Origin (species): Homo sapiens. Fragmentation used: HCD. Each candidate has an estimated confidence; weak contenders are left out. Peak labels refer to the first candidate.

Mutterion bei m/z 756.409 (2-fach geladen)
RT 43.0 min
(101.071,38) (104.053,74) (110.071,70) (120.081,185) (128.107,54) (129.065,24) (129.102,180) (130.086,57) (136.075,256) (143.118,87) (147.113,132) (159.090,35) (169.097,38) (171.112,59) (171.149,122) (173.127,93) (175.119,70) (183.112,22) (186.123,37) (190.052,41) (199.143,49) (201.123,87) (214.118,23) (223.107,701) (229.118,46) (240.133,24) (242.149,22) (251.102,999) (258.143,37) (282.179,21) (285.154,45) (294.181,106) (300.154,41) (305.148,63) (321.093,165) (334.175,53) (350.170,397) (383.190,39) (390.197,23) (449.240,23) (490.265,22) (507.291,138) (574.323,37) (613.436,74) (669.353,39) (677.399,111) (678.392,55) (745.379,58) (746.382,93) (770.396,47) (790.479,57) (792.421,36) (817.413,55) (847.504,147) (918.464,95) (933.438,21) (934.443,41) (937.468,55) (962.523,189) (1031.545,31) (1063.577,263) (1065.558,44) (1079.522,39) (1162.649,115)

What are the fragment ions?
* 147.113 = y1 +K
* 294.181 = y2 +F
* 507.291 = y4 +NV
* 677.399 = y6 +GI
* 790.479 = y7 +L
* 847.504 = y8 +G
* 962.523 = y9 +N[Deamidated]
* 1063.577 = y10 +T
* 1162.649 = y11 +V
* 251.102 = b2 +SY
* 350.170 = b3 +V
* 449.240 = b4 +V
* 129.102 = y1-18
* 130.086 = y1-17
* 490.265 = y4-17
* 817.413 = b8-18
* 223.107 = a2
* 171.149 = int VV-28
* 173.127 = int VT-28
* 183.112 = int VT-18
* 186.123 = int NV-28
* 199.143 = int VV
* 201.123 = int VT
* 214.118 = int NV
* 285.154 = int GIN
* 120.081 = imm F
* 136.075 = imm Y

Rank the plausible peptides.
1) SYVVTN[Deamidated]GLGINVFK	0.99
Probable co-eluting peptide: GLYFLTAGDQGTLR (2+, m/z 756.40): b2 171.112, y1 175.119, b3 334.175, y7 746.382, y9 918.464, y10 1031.545